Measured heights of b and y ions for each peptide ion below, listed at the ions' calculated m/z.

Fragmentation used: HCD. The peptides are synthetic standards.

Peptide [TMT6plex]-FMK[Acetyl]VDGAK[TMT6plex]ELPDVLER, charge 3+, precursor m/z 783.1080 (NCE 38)
175.119 46 y1
304.162 3 y2
339.696 3 b3++
377.239 20 b1
417.246 4 y3
508.279 12 b2
516.314 66 y4
631.341 2 y5
664.393 5 y9++
678.385 17 b3
689.402 11 b8++
699.911 3 y10++
728.422 100 y11++
753.923 33 b9++
777.453 16 b4
785.936 7 y12++
810.465 26 b10++
835.470 6 y13++
841.478 12 y7
892.480 38 b5
916.505 43 b12++
920.523 6 y14++
949.501 2 b6
966.039 8 b13++
970.520 5 y8
986.043 9 y15++
1020.539 3 b7
1022.581 5 b14++
1087.103 8 b15++
1455.837 2 y11
1570.864 1 y12

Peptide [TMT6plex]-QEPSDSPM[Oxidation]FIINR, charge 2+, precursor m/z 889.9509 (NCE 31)
175.119 21 y1
289.162 6 y2
358.229 54 b1
402.246 8 y3
487.271 100 b2
515.330 6 y4
584.324 3 b3
662.398 6 y5
671.356 4 b4
786.383 87 b5
873.415 24 b6
906.487 3 y7
993.519 23 y8
1117.503 4 b8
1264.572 4 b9
1292.630 15 y11
1377.656 3 b10
1421.673 4 y12
1604.783 3 b12

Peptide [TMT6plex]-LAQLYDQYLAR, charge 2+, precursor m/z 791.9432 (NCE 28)
175.119 28 y1
246.156 5 y2
343.254 44 b1
359.240 3 y3
414.291 27 b2
522.303 5 y4
542.350 23 b3
650.362 100 y5
655.434 19 b4
765.389 9 y6
818.497 9 b5
928.452 16 y7
933.524 74 b6
1041.536 13 y8
1061.583 11 b7
1169.595 11 y9
1224.646 10 b8
1240.632 29 y10
1337.730 7 b9
1408.767 9 b10

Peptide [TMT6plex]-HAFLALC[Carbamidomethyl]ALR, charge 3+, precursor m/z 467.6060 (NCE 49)
175.119 31 y1
184.118 13 b1++
219.637 7 b2++
288.203 5 y2
293.171 3 b3++
359.240 10 y3
367.229 100 b1
438.266 86 b2
519.271 22 y4
585.335 34 b3
632.355 8 y5
698.419 5 b4
703.392 10 y6
816.476 2 y7

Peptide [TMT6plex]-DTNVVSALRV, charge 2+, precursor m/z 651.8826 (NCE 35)
274.187 14 y2
345.197 77 b1
387.271 5 y3
446.245 22 b2
458.309 10 y4
545.341 26 y5
560.288 62 b3
593.343 98 b9++
644.409 26 y6
659.356 100 b4
743.477 16 y7
758.425 66 b5
845.457 40 b6
857.520 18 y8
916.494 56 b7
958.568 77 y9
1029.578 27 b8

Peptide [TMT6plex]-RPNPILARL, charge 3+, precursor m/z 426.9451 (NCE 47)
132.102 5 y1
193.639 9 b1++
242.166 5 b2++
288.203 7 y2
299.187 41 b3++
347.714 72 b4++
359.240 100 y3
386.271 8 b1
404.256 45 b5++
460.798 14 b6++
472.324 70 y4
483.324 9 b2
496.316 3 b7++
585.408 15 y5
597.367 9 b3
682.461 14 y6
796.504 2 y7
807.504 5 b5
893.557 5 y8

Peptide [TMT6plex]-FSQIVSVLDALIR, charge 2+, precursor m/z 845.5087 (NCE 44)
175.119 63 y1
288.203 8 y2
377.239 28 b1
400.255 1 y7++
401.287 6 y3
464.271 26 b2
472.324 100 y4
587.351 6 y5
592.329 67 b3
700.435 3 y6
705.413 43 b4
799.504 3 y7
804.482 21 b5
886.536 8 y8
891.514 20 b6
985.604 8 y9
990.582 4 b7
1098.688 4 y10
1103.666 2 b8
1218.693 7 b9
1226.747 2 y11
1289.730 2 b10
1313.779 6 y12

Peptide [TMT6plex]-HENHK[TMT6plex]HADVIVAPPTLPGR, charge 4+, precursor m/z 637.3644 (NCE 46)
165.100 2 y3++
175.119 100 y1
184.118 4 b1++
232.140 7 y2
272.166 4 y5++
305.661 10 b3++
320.692 5 y6++
329.193 86 y3
367.229 62 b1
368.882 12 b5+++
369.219 9 y7++
374.190 11 b4++
414.568 19 b6+++
438.247 10 b7+++
442.277 25 y4
476.590 46 b8+++
496.272 51 b2
543.325 43 y5
552.819 75 b5++
610.315 74 b3
621.349 14 b6++
640.378 79 y6
714.381 42 b8++
737.430 37 y7
747.374 47 b4
808.468 11 y8
907.536 6 y9

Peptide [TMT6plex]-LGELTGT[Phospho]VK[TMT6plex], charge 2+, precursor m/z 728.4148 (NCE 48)
343.254 50 b1
376.276 81 y1
400.276 49 b2
464.259 3 y6++
475.344 27 y2
529.318 100 b3
642.402 27 b4
743.450 11 b5
800.472 8 b6

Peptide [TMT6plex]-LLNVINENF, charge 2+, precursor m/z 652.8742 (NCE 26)
166.086 8 y1
280.129 24 y2
409.172 4 y3
456.338 4 b2
523.215 5 y4
570.381 24 b3
669.450 91 b4
782.534 100 b5
896.577 35 b6
1025.619 43 b7
1139.662 4 b8